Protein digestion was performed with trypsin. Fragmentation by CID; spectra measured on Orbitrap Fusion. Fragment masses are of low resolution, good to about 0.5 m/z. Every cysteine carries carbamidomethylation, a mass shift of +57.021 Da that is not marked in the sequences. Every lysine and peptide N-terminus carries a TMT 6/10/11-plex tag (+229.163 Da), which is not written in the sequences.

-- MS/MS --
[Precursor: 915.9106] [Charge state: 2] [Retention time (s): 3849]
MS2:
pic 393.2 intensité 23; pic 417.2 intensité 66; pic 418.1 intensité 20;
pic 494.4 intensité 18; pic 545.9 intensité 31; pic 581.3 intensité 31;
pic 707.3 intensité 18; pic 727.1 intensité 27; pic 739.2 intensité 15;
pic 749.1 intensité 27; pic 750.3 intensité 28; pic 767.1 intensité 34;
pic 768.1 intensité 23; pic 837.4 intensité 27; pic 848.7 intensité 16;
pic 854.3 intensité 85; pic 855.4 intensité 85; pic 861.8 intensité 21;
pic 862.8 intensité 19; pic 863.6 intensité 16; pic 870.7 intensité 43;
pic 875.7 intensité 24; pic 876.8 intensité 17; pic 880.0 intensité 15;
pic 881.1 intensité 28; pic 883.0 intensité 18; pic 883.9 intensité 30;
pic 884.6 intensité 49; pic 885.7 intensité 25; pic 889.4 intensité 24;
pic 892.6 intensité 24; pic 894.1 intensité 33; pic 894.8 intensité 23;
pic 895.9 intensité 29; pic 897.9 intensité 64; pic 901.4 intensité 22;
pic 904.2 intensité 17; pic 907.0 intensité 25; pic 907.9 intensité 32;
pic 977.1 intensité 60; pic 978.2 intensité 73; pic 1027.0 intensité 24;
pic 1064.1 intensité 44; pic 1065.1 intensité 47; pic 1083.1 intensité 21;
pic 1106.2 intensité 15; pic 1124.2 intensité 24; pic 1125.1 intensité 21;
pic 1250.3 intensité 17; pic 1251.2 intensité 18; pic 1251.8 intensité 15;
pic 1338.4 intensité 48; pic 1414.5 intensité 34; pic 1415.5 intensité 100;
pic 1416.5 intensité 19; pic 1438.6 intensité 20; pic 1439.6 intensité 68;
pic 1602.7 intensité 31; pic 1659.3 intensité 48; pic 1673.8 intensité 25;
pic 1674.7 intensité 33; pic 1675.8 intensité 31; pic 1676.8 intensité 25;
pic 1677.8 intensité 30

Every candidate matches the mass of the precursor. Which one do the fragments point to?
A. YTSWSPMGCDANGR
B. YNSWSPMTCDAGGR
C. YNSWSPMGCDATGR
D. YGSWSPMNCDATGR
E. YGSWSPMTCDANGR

YTSWSPMGCDANGR, candidate A.

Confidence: almost certain, 99%
Annotated peaks:
ion	m/z
b1	393.2
y4	417.2
y4 M+1	418.1
b3	581.3
a4	739.2
y7	749.1
b4	767.1
b5	854.3
y8	880.0
precursor-18(2+)	907.0
y9	977.1
y10	1064.1
y11	1250.3
b10	1414.5
y13	1438.6